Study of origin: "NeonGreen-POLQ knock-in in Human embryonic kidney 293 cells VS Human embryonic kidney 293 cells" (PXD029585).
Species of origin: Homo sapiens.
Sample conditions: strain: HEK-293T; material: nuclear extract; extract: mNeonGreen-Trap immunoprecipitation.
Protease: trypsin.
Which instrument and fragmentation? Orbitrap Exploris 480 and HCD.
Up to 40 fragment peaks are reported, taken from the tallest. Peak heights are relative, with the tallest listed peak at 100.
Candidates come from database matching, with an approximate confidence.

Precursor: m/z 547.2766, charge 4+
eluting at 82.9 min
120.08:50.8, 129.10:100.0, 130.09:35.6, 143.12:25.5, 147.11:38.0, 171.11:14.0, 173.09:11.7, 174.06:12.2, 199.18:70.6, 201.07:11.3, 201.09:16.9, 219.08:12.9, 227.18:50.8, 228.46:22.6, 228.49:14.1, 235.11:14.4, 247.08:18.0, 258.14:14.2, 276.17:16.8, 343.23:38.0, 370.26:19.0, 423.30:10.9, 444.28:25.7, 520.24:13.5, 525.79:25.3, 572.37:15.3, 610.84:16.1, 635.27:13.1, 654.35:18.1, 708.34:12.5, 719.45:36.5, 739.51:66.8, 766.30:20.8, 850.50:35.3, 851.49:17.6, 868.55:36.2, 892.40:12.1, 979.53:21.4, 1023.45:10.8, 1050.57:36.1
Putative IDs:
  MDFKEDLSGIAEMFKTPVK, probability 99%
Precursor mass error: -1.2 ppm | Backbone bonds with an ion: 11 of 18 | Protein's organism: Homo sapiens | Observed mass: 2185.077 Da | Order not fixed by the main ion series: M1-D2, F3-L7, E12-M13, P17-V18
Assigned peaks: 147.11 (y(1)), 343.23 (y(3)), 444.28 (y(4)), 572.37 (y(5)), 719.45 (y(6)), 979.53 (y(8)), 1050.57 (y(9)), 525.79 (y(9)²⁺), 610.84 (y(11)²⁺), 654.35 (y(12)²⁺), 247.08 (b(2)), 1023.45 (b(9)), 129.10 (y(1)-H2O), 130.09 (y(1)-NH3), 219.08 (a(2)), 143.12 (GI-CO internal), 171.11 (GI internal), 258.14 (KE internal), 276.17 (FK internal), 520.24 (DFKE internal), 120.08 (Imm-F)